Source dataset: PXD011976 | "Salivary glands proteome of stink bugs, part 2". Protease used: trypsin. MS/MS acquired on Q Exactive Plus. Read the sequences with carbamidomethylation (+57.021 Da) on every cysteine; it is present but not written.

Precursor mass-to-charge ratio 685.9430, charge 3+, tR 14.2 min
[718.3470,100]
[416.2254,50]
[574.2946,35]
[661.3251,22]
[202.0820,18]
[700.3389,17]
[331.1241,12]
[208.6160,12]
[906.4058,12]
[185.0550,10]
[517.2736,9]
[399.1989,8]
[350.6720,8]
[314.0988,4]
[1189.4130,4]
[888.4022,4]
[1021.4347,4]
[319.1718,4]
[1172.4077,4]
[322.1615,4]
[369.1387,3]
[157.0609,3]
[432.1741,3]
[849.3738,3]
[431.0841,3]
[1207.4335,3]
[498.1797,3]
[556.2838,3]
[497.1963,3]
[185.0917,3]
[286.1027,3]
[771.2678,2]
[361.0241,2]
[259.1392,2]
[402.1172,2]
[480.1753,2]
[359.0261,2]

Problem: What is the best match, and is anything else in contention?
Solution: SNETTSDANDDGMGSGTPGSR
Estimated confidence: secure, 99%
Close rivals: none

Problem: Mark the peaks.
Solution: b_2-NH3 (185.0550); b_2 (202.0820); y_4++ (208.6160); y_5++ (259.1392); b_3-NH3 (314.0988); y_3 (319.1718); y_7-H2O++ (322.1615); b_3 (331.1241); y_8-H2O++ (350.6720); y_4-NH3 (399.1989); y_4 (416.2254); b_4 (432.1741); y_5 (517.2736); y_6-H2O (556.2838); y_6 (574.2946); y_7 (661.3251); y_8-H2O (700.3389); y_8 (718.3470); y_10-H2O (888.4022); y_10 (906.4058); y_11 (1021.4347); b_12-H2O (1189.4130); b_12 (1207.4335)

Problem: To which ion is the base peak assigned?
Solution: You are looking at y_8 at m/z 718.3470, which corresponds to the last 8 residues (GSGTPGSR), charge 1+.

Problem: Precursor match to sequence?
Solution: Computed m/z 685.9434, giving -0.6 ppm error.

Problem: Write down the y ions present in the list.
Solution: y3, y4, y5, y6, y7, y8, y10 and y11.

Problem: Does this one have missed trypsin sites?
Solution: No missed sites.